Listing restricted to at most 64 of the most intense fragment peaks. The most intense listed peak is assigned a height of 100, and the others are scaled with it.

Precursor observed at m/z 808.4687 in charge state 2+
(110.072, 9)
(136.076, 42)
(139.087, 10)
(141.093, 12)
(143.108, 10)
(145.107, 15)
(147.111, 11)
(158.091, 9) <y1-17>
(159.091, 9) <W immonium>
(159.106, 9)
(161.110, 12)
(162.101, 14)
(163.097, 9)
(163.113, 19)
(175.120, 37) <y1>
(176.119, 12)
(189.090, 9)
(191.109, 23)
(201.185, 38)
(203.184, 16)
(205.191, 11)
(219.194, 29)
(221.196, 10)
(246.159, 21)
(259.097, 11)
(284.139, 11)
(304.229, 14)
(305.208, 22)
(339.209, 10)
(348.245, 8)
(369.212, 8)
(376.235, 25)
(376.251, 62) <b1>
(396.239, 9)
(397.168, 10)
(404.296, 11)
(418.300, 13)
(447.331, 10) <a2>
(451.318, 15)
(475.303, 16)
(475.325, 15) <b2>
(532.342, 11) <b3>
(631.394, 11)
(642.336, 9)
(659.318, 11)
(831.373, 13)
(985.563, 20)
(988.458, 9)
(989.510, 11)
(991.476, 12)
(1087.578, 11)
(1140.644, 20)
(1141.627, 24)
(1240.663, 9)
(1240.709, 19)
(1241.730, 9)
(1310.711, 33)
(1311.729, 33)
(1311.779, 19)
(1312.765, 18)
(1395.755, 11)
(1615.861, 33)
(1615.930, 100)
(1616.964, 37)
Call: [+304.2054]-AVGVGPQLIWDR selected as M+1 (outside chance); [+304.2054]-AVEYGNK[+304.2054]AR (outside chance)
Precursor neutral mass: 1614.923 Da (M+1 peak)

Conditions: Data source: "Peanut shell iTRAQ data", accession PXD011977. The biological source of the sample is Arachis hypogaea. Sample details: run type: fraction series; material: shell; extract: high-pH reversed-phase peptide fraction; itraq channels: mixed treatment conditions. The peptides result from digestion with trypsin. Source instrument: TripleTOF 5600.